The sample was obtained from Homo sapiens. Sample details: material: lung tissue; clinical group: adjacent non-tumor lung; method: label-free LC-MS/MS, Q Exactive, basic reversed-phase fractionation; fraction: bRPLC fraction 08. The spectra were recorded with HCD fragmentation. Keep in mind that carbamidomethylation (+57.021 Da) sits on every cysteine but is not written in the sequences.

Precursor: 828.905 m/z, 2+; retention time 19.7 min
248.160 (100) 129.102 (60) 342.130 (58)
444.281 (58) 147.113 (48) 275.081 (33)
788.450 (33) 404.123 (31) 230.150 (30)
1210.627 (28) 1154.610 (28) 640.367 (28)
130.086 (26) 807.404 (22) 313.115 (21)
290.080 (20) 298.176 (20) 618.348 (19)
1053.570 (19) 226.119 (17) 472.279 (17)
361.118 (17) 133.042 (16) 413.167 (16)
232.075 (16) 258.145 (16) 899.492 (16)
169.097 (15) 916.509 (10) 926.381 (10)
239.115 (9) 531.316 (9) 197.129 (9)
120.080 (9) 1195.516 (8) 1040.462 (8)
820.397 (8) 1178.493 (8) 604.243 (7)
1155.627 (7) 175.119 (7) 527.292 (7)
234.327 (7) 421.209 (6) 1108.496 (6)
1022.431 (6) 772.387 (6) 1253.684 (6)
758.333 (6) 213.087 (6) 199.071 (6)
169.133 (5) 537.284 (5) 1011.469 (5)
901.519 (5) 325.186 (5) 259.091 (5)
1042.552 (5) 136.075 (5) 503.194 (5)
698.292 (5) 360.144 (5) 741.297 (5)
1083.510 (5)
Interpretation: (carb)-ACEVTHQGLSSPVTK
Estimated confidence: confident, 99%
Alternatives: none in contention
Chemical formula: C68H113N21O25S
Calculated monoisotopic mass: 1655.7937 Da
Precursor neutral mass: 1655.795 Da
Residues whose order the peaks leave open: A1-C2, P12-V13
Assignments:
- 147.113: y1
- 248.160: y2
- 444.281: y4
- 531.316: y5
- 618.348: y6
- 788.450: y8
- 916.509: y9
- 1053.570: y10
- 527.292: y10^2+
- 1154.610: y11
- 1253.684: y12
- 275.081: b2
- 404.123: b3
- 503.194: b4
- 604.243: b5
- 741.297: b6
- 926.381: b8
- 129.102: y1-H2O
- 130.086: y1-NH3
- 230.150: y2-H2O
- 899.492: y9-NH3
- 1022.431: b9-NH3
- 1108.496: b10-H2O
- 1195.516: b11-H2O
- 820.397: precursor-NH3^2+
- 169.133: PV-CO internal
- 197.129: PV internal
- 239.115: TH internal
- 258.145: GLS internal
- 290.080: CE internal
- 298.176: PVT internal
- 133.042: immonium C(cam)